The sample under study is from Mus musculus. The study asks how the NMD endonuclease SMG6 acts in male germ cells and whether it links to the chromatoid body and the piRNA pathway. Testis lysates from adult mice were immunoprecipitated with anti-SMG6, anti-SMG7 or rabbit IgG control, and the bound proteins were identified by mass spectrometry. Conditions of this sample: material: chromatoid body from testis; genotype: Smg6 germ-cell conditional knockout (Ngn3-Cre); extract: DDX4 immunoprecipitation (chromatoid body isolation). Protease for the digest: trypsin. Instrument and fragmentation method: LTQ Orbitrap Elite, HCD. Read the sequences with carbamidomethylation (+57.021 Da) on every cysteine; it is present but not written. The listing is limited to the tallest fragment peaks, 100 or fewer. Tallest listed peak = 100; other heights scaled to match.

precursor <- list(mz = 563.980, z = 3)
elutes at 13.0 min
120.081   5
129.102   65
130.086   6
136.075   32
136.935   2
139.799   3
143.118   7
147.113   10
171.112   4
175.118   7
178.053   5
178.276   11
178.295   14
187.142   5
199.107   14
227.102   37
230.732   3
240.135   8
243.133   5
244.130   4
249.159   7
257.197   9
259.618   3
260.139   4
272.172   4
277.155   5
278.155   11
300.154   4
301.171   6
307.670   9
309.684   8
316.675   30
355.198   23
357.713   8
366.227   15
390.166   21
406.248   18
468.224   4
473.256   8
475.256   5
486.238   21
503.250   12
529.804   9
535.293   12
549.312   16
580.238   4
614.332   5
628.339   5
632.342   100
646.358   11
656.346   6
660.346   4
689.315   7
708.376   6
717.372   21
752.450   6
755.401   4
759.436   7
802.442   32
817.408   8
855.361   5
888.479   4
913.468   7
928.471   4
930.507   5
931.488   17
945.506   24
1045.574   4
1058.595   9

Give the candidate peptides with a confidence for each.
1. KKPEYLEGLPEKMK: 99%

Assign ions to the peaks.
129.10 (b2++) | 130.09 (y1-NH3+) | 136.08 (imm(Y)) | 143.12 (internal GL-CO) | 147.11 (y1+) | 171.11 (internal GL) | 199.11 (internal PE-CO) | 227.10 (internal PE) | 243.13 (internal LE) | 249.16 (internal YL-CO) | 257.20 (b2+) | 277.16 (internal YL) | 278.16 (y2+) | 300.15 (internal LEG) | 307.67 (y5-H2O++) | 316.68 (y5++) | 355.20 (internal KPE) | 390.17 (internal PEY) | 406.25 (y3+) | 473.26 (b8++) | 486.24 (internal PEKM) | 503.25 (internal PEYL) | 529.80 (b9++) | 535.29 (y4+) | 614.33 (y5-H2O+) | 628.34 (b5-H2O+) | 632.34 (y5+) | 646.36 (b5+) | 689.32 (internal PEYLEG) | 708.38 (y12-H2O++) | 717.37 (y12++) | 759.44 (b6+) | 802.44 (y7+) | 888.48 (b7+) | 913.47 (y8-H2O+) | 928.47 (b8-NH3+) | 931.49 (y8+) | 945.51 (b8+) | 1058.60 (b9+)

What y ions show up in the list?
y1, y2, y3, y4, y5, y7, y8 and y12.